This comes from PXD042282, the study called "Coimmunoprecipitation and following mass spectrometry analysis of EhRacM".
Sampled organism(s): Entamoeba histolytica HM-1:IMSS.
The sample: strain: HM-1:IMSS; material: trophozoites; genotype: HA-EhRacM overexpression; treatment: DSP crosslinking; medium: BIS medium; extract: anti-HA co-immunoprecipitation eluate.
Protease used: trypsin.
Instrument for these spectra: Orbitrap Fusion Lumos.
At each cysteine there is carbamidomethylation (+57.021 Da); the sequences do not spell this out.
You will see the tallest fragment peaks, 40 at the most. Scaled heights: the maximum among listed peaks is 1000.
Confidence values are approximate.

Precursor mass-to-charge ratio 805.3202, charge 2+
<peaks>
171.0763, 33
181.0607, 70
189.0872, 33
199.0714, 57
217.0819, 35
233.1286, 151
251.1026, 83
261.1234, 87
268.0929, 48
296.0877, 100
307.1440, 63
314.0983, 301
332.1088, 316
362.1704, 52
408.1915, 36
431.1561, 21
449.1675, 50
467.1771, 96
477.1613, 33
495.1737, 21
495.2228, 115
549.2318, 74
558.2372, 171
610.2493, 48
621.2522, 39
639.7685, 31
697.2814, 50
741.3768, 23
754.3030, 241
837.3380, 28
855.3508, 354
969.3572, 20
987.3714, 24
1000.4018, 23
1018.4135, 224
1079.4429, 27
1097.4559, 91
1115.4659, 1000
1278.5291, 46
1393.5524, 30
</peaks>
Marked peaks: 1115.4659: y10, 855.3508: y8, 332.1088: b3, 314.0983: b3-18, 754.3030: y7, 1018.4135: y9, 558.2372: y10(2+), 233.1286: YP-28 internal, 495.2228: y4, 467.1771: a4, 1097.4559: y10-18, 261.1234: YP internal, 549.2318: y10-18(2+), 307.1440: y2, 199.0714: b2-18, 362.1704: PYT internal, 697.2814: y6, 610.2493: y5, 1278.5291: y11, 621.2522: PYTGSD internal, 408.1915: y3, 217.0819: b2, 477.1613: b4-18, 189.0872: a2, 639.7685: y11(2+), 1393.5524: y12, 837.3380: y8-18, 495.1737: b4
Shortlist:
  ESDYPYTGSDSTCK - firm
Modified residues: only the fixed ones
Chemical formula: C66H96N16O29S
Theoretical neutral mass: 1608.6250 Da
Precursor mass error: +0.5 ppm
Matched intensity: 88%
Bonds covered: 11 of 13
Observed mass: 1608.626 Da